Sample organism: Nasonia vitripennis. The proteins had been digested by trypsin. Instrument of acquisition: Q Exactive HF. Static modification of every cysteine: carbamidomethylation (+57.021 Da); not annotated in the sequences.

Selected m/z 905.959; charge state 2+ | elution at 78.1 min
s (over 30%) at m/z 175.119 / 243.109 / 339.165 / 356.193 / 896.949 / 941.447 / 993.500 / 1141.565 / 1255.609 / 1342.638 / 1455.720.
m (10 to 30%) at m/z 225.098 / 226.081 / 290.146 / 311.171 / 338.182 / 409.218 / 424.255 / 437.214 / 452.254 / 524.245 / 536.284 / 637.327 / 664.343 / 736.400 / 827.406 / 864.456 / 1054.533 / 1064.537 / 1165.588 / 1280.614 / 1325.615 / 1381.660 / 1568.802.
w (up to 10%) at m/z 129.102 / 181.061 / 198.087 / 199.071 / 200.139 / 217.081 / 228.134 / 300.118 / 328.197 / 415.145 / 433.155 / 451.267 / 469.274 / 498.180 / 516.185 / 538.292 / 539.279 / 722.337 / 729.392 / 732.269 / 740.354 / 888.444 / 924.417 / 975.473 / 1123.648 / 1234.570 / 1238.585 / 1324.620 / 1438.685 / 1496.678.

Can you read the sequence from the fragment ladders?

The precursor appears at m/z 905.959 with charge 2+; its neutral mass is 1809.903 Da.

y ladder, read from the C-terminal end, beginning with water plus a proton (19.018):
y1 175.119: +156.101 = R
y2 290.146: +115.027 = D
y3 437.214: +147.068 = F
y4 536.284: +99.070 = V
y5 664.343: +128.059 = Q
y6 827.406: +163.063 = Y
y7 941.447: +114.041 = N
y8 1054.533: +113.086 = L/I
y9 1141.565: +87.032 = S
y10 1255.609: +114.044 = N
y11 1342.638: +87.029 = S
y12 1455.720: +113.082 = L/I
y13 1568.802: +113.082 = L/I
MH+ - last y ion: 242.11 = a gap consistent with E + L/I, or N + Q

The b ladder begins at 1.007 (a proton) and is read from the N-terminus:
b2 243.109: +242.102 = a gap consistent with N + Q
b3 356.193: +113.084 = L/I
b4 469.274: +113.081 = L/I

Sequence with mass gaps: <242.102>LLSNSLNYQVFDR. L = Leu or Ile.

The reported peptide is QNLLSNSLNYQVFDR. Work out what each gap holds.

242.102: QN, 242.102 by calculation
The whole peptide comes to 1809.901 Da, against 1809.903 measured.

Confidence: 0.99
Fragment assignments: y1 (175.119) | internal NL-CO (200.139) | b2-H2O (225.098) | b2-NH3 (226.081) | internal NL (228.134) | b2 (243.109) | y2 (290.146) | a3 (328.197) | b3-H2O (338.182) | b3-NH3 (339.165) | b3 (356.193) | y3 (437.214) | b4-H2O (451.267) | b4-NH3 (452.254) | b4 (469.274) | y4 (536.284) | b5-NH3 (539.279) | y5 (664.343) | b7-NH3 (740.354) | y6 (827.406) | precursor-H2O 2+ (896.949) | y7-NH3 (924.417) | y7 (941.447) | y8 (1054.533) | y9 (1141.565) | y10-NH3 (1238.585) | y10 (1255.609) | y11-H2O (1324.620) | y11-NH3 (1325.615) | y11 (1342.638) | y12-NH3 (1438.685) | y12 (1455.720) | y13 (1568.802)